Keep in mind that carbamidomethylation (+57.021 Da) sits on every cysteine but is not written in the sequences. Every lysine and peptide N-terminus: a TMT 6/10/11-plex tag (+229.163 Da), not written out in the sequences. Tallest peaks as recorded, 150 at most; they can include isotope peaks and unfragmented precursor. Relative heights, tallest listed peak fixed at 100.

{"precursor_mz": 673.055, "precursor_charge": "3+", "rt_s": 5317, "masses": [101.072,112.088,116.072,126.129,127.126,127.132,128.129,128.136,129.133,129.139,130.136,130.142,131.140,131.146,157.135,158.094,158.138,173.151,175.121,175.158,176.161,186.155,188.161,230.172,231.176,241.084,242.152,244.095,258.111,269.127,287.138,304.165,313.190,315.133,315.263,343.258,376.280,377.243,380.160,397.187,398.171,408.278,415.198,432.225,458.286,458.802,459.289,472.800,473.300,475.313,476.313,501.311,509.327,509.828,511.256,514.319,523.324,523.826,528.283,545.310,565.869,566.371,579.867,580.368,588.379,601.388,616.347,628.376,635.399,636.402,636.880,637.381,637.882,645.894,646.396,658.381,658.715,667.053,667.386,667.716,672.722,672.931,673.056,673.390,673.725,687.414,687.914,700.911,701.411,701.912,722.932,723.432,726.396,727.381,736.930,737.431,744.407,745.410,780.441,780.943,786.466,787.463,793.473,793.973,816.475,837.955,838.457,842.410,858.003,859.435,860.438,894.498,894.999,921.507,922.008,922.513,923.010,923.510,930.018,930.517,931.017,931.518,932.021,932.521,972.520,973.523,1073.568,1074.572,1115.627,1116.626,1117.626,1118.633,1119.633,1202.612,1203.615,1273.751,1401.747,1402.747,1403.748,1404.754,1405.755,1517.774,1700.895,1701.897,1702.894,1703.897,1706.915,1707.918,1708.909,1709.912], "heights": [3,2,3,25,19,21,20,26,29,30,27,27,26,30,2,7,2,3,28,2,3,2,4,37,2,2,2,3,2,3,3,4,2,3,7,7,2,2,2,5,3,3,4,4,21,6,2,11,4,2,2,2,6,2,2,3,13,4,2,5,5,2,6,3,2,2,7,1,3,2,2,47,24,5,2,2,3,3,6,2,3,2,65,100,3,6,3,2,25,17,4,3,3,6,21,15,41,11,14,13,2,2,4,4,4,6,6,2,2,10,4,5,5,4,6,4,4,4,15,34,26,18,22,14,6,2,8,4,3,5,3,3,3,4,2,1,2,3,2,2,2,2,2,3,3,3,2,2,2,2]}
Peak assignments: 175.121 -> y(1) +R | 304.165 -> y(2) +E | 432.225 -> y(3) +Q | 545.310 -> y(4) +L | 616.347 -> y(5) +A | 744.407 -> y(6) +Q | 859.435 -> y(7) +D | 972.520 -> y(8) +I | 1073.568 -> y(9) +T | 1202.612 -> y(10) +E | 780.441 -> y(11)++ +K | 837.955 -> y(12)++ +D | 343.258 -> b(1) +I | 458.286 -> b(2) +D | 408.278 -> b(3)++ +K | 472.800 -> b(4)++ +E | 523.324 -> b(5)++ +T | 579.867 -> b(6)++ +I | 1273.751 -> b(7) +D | 637.381 -> b(7)++ | 701.411 -> b(8)++ +Q | 736.930 -> b(9)++ +A | 793.473 -> b(10)++ +L | 158.094 -> y(1)-NH3 | 287.138 -> y(2)-NH3 | 415.198 -> y(3)-NH3 | 528.283 -> y(4)-NH3 | 726.396 -> y(6)-H2O | 727.381 -> y(6)-NH3 | 842.410 -> y(7)-NH3 | 514.319 -> b(5)-H2O++ | 628.376 -> b(7)-H2O++ | 315.263 -> a(1) | 667.053 -> parent-H2O+++ | 667.386 -> parent-NH3+++ | 673.056 -> parent+++ | 242.152 -> internal-LQ | 244.095 -> internal-DQ | 258.111 -> internal-QE | 313.190 -> internal-QAL | 315.133 -> internal-DQA | 473.300 -> internal-DK | 101.072 -> imm(Q) | 112.088 -> imm(R-NH3) | 230.172 -> whole tag | 126.129 -> tag reporter | 127.126 -> tag reporter | 127.132 -> tag reporter | 128.129 -> tag reporter | 128.136 -> tag reporter | 129.133 -> tag reporter | 129.139 -> tag reporter | 130.136 -> tag reporter | 130.142 -> tag reporter | 131.140 -> tag reporter | 131.146 -> tag reporter | 231.176 -> whole tag isotope | 459.289 -> b(2) isotope | 523.826 -> b(5)++ isotope | 580.368 -> b(6)++ isotope | 637.882 -> b(7)++ isotope | 667.716 -> parent-NH3+++ isotope | 673.390 -> parent+++ isotope | 673.725 -> parent+++ 2nd isotope | 701.912 -> b(8)++ isotope | 737.431 -> b(9)++ isotope | 745.410 -> y(6) isotope | 780.943 -> y(11)++ isotope | 793.973 -> b(10)++ isotope | 838.457 -> y(12)++ isotope | 860.438 -> y(7) isotope | 973.523 -> y(8) isotope | 1074.572 -> y(9) isotope | 1203.615 -> y(10) isotope
What it could be:
#1 IDKETIDQALQER (firm, 99%)
Mods: only the fixed ones | Chemical formula: C81[13C]8H151N21[15N]2O29 | Bonds covered: 12 of 12 | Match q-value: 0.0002 | Observed mass: 2016.143 Da

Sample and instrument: Sampled organism(s): Desulfitobacterium hafniense DCB-2. Proteolysis was carried out with trypsin. Acquired on Orbitrap Fusion Lumos with HCD.